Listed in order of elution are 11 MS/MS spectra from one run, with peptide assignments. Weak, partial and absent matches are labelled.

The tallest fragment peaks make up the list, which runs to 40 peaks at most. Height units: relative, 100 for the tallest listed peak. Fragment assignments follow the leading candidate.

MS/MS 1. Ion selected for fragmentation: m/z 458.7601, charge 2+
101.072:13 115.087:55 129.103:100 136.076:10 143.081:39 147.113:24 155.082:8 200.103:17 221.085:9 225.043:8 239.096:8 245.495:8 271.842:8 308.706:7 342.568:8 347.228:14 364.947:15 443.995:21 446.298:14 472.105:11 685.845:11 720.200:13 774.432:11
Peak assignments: y1 (147.113); y3 (347.228); y4 (446.298); y8 (774.432); b2 (143.081); b3 (200.103); y1-18 (129.103); a2 (115.087)
Candidates:
1. AAGAAEVSLK 99%

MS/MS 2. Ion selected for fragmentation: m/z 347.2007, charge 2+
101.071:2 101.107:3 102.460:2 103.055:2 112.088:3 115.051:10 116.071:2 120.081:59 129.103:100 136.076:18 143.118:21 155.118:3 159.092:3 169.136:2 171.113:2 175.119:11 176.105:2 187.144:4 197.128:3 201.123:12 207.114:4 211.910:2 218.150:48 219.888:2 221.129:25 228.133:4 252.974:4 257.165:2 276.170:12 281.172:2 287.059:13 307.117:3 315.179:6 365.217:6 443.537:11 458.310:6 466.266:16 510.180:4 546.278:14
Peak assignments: y2 (218.150); y3 (365.217); y4 (466.266); b2 (115.051); b3 (228.133); y2-17 (201.123); y5-18^2 (281.172); imm K (101.107); imm F (120.081)
Candidates:
1. GGLTFKA 95%

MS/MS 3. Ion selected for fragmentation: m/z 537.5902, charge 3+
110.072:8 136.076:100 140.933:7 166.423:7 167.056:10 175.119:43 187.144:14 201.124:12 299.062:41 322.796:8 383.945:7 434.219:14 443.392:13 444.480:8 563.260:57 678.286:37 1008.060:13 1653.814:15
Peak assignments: y1 (175.119); y3 (434.219); y4 (563.260); y5 (678.286); b2 (201.124); imm Y (136.076)
Candidates:
1. VTIENVNYDEC[+57.0215]VR 90%

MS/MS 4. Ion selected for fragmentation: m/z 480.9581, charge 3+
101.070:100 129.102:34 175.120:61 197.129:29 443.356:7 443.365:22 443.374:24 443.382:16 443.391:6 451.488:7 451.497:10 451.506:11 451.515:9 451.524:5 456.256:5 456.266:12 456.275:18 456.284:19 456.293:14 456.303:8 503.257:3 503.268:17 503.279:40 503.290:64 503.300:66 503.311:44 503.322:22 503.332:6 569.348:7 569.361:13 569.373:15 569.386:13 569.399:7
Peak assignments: y1 (175.120); y5 (503.290); b4 (456.284); b5 (569.361); imm Q (101.070)
Candidates:
1. KIVDIQLQAVSAR 90%

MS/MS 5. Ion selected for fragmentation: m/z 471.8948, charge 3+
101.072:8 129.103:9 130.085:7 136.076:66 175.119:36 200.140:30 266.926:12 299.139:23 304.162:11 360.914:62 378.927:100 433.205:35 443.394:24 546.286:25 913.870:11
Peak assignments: y1 (175.119); y2 (304.162); y3 (433.205); y4 (546.286); a2 (299.139); imm Q (101.072); imm Y (136.076)
Candidates:
1. YYDNAQLLEER 90%

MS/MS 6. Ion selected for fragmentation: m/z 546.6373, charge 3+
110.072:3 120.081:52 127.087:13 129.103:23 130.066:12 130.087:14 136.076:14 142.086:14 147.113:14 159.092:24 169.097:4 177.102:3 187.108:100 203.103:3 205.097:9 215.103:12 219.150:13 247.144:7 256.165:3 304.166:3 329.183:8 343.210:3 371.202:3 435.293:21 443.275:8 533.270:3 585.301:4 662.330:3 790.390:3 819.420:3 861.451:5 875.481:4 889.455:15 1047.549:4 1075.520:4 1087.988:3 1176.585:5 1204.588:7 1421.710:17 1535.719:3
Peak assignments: y1 (147.113); y8 (875.481); b2 (205.097); b3 (304.166); y1-18 (129.103); y1-17 (130.087); y2-17^2 (130.066); a2 (177.102); int(GVV) (256.165); int(AEK) (329.183); imm F (120.081)
Candidates:
1. FGVVFVNTGAEKLEK 90%

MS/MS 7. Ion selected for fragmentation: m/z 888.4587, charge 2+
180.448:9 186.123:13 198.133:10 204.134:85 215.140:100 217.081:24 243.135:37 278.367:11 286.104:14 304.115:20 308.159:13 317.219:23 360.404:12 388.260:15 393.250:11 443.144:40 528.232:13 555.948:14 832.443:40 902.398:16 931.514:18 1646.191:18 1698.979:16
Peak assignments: y2 (204.134); y3 (317.219); y4 (388.260); y9 (832.443); y10 (931.514); b2 (243.135); y2-18 (186.123); b5-18 (528.232); a2 (215.140); int(TD) (217.081); int(TDS-18) (286.104); int(TDS) (304.115)
Candidates:
1. EITDSLDAVGNTTAAIGK 90%

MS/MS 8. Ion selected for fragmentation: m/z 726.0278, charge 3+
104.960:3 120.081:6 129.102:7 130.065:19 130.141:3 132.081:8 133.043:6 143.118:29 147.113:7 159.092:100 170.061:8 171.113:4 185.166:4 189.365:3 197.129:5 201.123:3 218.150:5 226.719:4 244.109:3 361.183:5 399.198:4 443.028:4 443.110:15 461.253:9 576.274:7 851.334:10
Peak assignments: y1 (147.113); y3 (399.198); b2 (171.113); y1-18 (129.102); a2 (143.118); imm C(cam) (133.043)
Candidates:
1. GILGYC[+57.0215]NEEIVSTDIIHDK 60%

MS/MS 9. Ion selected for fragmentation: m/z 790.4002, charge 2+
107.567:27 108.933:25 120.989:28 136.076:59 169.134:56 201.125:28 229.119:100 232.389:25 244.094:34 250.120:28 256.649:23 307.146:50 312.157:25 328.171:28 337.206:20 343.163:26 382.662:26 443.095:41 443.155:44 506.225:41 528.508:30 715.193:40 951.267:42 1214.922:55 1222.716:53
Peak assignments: y2 (307.146); b2 (229.119); b3 (343.163); b4 (506.225); a2 (201.125); int(DPV) (312.157); int(PVM) (328.171); imm Y (136.076)
Candidates:
1. VENYVLDPVMIC[+57.0215]K 90%

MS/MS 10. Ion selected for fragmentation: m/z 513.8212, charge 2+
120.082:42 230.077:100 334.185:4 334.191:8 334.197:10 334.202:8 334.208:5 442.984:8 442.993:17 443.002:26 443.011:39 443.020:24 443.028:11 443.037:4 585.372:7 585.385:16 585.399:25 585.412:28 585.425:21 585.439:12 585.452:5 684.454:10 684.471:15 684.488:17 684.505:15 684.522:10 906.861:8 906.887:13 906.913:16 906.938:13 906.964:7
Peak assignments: y5 (585.412); y6 (684.471); b2 (230.077)
Candidates:
1. DNLVLLLAR 90%

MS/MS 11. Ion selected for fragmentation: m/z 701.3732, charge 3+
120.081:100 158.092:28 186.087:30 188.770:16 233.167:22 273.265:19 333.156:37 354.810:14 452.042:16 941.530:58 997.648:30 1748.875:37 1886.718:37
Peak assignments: y8 (941.530); b2 (186.087); b3 (333.156); a2 (158.092); imm F (120.081)
Candidates:
1. NAFIIMENLDPARLEDLK 60%

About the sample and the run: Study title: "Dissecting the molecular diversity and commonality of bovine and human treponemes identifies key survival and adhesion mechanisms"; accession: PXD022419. Sample details: material: cell pellet. Protease for the digest: trypsin. Instrument used: Q Exactive.